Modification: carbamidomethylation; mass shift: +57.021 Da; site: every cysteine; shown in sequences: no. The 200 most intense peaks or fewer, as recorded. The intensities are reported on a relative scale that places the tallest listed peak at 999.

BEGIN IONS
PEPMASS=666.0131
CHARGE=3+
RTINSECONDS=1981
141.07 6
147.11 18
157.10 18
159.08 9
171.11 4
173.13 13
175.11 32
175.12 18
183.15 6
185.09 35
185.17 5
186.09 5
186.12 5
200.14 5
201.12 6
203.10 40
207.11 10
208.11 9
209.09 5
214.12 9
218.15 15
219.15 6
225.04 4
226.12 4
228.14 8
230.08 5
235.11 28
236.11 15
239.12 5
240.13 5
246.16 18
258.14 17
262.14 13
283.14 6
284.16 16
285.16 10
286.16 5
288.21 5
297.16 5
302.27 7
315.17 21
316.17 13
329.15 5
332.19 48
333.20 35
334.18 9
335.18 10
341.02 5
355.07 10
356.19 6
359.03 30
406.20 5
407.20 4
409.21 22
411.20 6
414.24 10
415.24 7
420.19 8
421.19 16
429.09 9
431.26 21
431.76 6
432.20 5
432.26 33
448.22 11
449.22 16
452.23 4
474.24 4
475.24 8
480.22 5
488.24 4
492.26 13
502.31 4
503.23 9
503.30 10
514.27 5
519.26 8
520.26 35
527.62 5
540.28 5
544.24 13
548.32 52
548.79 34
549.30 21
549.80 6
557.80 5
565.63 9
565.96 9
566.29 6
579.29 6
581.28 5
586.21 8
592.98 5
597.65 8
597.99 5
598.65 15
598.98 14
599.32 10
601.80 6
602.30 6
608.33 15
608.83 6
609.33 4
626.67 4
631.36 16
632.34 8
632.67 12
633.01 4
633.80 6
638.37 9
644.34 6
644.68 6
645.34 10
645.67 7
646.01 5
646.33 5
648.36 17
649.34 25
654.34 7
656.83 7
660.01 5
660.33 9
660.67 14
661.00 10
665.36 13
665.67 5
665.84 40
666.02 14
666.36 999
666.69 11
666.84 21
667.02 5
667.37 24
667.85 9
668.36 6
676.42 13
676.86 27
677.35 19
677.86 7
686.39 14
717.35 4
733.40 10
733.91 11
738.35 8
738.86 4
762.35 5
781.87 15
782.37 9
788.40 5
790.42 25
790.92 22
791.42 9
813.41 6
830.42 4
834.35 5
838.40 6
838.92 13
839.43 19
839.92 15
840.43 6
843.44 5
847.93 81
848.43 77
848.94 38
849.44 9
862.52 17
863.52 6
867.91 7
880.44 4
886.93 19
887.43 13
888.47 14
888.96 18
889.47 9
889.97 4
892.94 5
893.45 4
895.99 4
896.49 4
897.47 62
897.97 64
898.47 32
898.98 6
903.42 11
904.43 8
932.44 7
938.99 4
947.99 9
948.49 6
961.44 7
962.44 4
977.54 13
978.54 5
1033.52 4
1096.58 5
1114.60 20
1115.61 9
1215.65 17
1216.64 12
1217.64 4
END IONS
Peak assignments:
175.12: y1
288.21: y2
548.32: y4
676.42: y5
862.52: y7
977.54: y8
1114.60: y9
557.80: y9²⁺
1215.65: y10
608.33: y10²⁺
676.86: y11²⁺
733.40: y12²⁺
790.42: y13²⁺
847.93: y14²⁺
565.63: y14³⁺
897.47: y15²⁺
598.65: y15³⁺
947.99: y16²⁺
203.10: b2
667.85: y11-H2O²⁺
838.92: y14-H2O²⁺
839.43: y14-NH3²⁺
888.47: y15-H2O²⁺
888.96: y15-NH3²⁺
938.99: y16-H2O²⁺
185.09: b2-H2O
284.16: b3-H2O
175.11: a2
660.01: p-H2O³⁺
660.33: p-NH3³⁺
329.15: int(VN[Deamidated]N)
480.22: int(N[Deamidated]NLH)
565.96: y14³⁺ isotope
566.29: y14³⁺ 2nd isotope
598.98: y15³⁺ isotope
599.32: y15³⁺ 2nd isotope
608.83: y10²⁺ isotope
609.33: y10²⁺ 2nd isotope
660.67: p-NH3³⁺ isotope
661.00: p-NH3³⁺ 2nd isotope
668.36: y11-H2O²⁺ isotope
733.91: y12²⁺ isotope
790.92: y13²⁺ isotope
791.42: y13²⁺ 2nd isotope
848.43: y14²⁺ isotope
848.94: y14²⁺ 2nd isotope
849.44: y14²⁺ 3rd isotope
863.52: y7 isotope
889.47: y15-NH3²⁺ isotope
889.97: y15-NH3²⁺ 2nd isotope
897.97: y15²⁺ isotope
898.47: y15²⁺ 2nd isotope
898.98: y15²⁺ 3rd isotope
948.49: y16²⁺ isotope
978.54: y8 isotope
1115.61: y9 isotope
ID: TTVN[Deamidated]NLHTHDSVKPYIR
ID confidence: 0.90
Also possible: TTVNN[Deamidated]LHTHDSVKPYIR (0.10)
The peaks do not settle the modification site.
Mods: deamidation on N4; Theoretical neutral mass: 1995.0174 Da; Mass error: +0.0 ppm; Explained intensity: 30%; Bond coverage: 14 of 16; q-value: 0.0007; Protein: Cytoplasmic ribosomal protein L18 (Esi_0017_0105, D7FML2)

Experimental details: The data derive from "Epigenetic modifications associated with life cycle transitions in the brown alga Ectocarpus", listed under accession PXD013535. The sample comes from Ectocarpus siliculosus. Sample conditions: strain: Ec32; material: histones from isolated nuclei; extract: acid-extracted histones, SDS-PAGE gel band, protease digest. Digestion was done with trypsin. Recorded with HCD fragmentation (instrument: Q Exactive HF-X).